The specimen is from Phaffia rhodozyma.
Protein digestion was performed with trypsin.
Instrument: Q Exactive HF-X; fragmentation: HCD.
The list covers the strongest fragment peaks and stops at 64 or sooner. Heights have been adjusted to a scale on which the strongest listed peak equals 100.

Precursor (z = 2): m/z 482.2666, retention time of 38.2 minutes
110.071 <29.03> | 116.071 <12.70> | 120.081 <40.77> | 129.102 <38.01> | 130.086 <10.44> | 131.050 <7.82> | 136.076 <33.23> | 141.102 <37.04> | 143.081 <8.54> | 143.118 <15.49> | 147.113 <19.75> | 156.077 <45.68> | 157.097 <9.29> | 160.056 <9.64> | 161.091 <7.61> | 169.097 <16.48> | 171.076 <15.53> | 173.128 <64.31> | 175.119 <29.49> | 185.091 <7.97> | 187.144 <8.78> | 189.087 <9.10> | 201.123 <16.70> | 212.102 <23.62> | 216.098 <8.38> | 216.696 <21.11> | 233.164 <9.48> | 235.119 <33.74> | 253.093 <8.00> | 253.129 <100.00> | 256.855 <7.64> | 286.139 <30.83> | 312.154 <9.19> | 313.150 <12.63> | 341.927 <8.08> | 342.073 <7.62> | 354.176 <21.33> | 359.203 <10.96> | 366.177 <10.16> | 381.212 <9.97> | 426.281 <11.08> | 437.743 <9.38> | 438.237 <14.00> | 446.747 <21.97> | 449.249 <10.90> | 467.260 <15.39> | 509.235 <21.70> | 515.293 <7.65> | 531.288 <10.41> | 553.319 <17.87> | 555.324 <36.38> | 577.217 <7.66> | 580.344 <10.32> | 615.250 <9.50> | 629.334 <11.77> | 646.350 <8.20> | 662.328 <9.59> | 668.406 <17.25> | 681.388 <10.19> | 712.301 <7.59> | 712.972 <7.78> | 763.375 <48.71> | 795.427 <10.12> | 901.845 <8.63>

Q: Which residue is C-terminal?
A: H, that is, histidine.

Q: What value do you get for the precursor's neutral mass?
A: Take the m/z, subtract 1.00728, multiply what remains by 2, and you get 962.519 Da.

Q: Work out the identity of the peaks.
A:
m/z 156.08: y1 +H
m/z 253.13: y2 +P
m/z 354.18: y3 +T
m/z 467.26: y4 +L
m/z 580.34: y5 +I
m/z 681.39: y6 +T
m/z 795.43: y7 +N
m/z 446.75: y8(2+) +P
m/z 169.10: b2 +AP
m/z 235.12: y2-H2O
m/z 449.25: y4-H2O
m/z 437.74: y8-H2O(2+)
m/z 438.24: y8-NH3(2+)
m/z 366.18: b4-H2O
m/z 141.10: a2
m/z 313.15: int(PNT)
m/z 110.07: immonium H

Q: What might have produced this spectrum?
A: APNTILTPH - secure

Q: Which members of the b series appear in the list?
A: b2.